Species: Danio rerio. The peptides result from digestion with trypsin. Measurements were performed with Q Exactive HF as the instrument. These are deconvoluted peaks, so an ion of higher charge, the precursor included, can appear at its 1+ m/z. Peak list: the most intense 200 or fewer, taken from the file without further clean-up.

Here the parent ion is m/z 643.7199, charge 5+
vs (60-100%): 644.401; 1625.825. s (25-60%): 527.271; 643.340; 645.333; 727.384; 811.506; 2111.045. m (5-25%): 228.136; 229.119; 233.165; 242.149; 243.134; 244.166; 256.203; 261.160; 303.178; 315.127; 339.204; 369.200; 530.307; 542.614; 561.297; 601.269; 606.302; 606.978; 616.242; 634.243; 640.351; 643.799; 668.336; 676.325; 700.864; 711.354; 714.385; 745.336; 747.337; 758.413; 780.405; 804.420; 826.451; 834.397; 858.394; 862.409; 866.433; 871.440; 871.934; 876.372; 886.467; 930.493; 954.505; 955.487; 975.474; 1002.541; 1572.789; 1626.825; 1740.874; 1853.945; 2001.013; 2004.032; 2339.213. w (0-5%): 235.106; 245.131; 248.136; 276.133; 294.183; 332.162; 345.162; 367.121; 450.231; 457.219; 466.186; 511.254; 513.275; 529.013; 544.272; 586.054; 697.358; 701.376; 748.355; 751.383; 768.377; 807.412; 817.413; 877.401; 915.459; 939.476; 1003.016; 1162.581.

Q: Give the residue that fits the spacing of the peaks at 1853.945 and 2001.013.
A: Observed 147.068, residue mass 147.068, matched to phenylalanine (F).

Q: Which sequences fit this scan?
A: LDSSC(+57.02)ALEPLQFLDPQHTHAQVSLSAGHR 99%

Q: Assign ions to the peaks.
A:
- 228.14: int. QV
- 229.12: b2
- 233.17: int. FL-CO
- 242.15: int. LQ
- 243.13: y7(3+)
- 261.16: int. FL
- 276.13: int. QF
- 339.20: int. PLQ
- 345.16: int. C(+57.02)AL
- 369.20: y3
- 513.28: y10(2+)
- 527.27: y5
- 542.61: y15(3+)
- 616.24: b6-H2O
- 634.24: b6
- 640.35: y6
- 700.86: y13(2+)
- 714.39: int. PLQFLD
- 727.38: y7
- 747.34: b7
- 780.41: y21(3+)
- 804.42: y15-H2O(2+)
- 826.45: y8
- 862.41: y16-NH3(2+)
- 876.37: b8
- 954.51: y9
- 1625.83: y15
- 1626.83: y15 M+1
- 1740.87: y16
- 1853.95: y17
- 2001.01: y18
- 2111.05: y19-H2O
- 2339.21: y21

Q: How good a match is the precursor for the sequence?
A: Referenced to the computed m/z of 643.7198, the error is +0.2 ppm.

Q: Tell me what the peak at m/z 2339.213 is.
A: The ion at m/z 2339.213 is y21, corresponding to the last 21 residues (PLQFLDPQHTHAQVSLSAGHR), charge 1+.